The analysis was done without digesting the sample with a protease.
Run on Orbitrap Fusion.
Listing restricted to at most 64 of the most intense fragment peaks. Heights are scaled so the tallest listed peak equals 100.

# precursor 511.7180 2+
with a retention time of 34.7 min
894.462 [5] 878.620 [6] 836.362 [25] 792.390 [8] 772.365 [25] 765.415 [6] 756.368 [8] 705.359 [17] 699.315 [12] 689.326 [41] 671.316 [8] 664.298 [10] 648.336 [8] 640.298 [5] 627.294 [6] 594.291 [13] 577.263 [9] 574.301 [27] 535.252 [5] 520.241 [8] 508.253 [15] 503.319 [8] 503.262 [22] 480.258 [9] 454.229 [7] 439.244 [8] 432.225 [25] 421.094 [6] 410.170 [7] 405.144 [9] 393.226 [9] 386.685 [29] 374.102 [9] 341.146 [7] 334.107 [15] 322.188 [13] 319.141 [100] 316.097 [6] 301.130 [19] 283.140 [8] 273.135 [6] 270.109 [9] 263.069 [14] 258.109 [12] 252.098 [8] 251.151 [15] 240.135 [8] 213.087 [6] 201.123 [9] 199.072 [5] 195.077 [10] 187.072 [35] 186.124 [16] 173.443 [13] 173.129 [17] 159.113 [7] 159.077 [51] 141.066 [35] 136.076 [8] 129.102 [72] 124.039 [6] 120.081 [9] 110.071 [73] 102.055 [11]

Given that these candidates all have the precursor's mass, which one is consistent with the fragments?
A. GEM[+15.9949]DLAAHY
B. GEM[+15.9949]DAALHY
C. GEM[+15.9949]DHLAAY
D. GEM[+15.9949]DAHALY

B (GEM[+15.9949]DAALHY). Matched b and y ions per candidate: 6 for A, 8 for B, 5 for C and 6 for D.

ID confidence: confident
Assignments:
102.055 imm E
110.071 imm H
136.076 imm Y
159.077 a2
187.072 b2
251.151 int(LH)
258.109 int(DAA)
263.069 int(M[+15.9949]D)
270.109 b3-CH4SO
301.130 y2-H2O
316.097 b3-H2O
319.141 y2
322.188 int(ALH)
334.107 b3
393.226 int(AALH)
405.144 int(M[+15.9949]DAA)
432.225 y3
503.262 y4
574.301 y5
640.298 b7-CH4SO
671.316 y6-H2O
689.326 y6
772.365 y7-CH4SO
836.362 y7
Apparently also in the isolation window: KEFDGKSLV, charge 2, m/z 511.78; its peaks: y5 503.319, b4 520.241, b5 577.263, b6 705.359, y7 765.415, b7 792.390, y8 894.462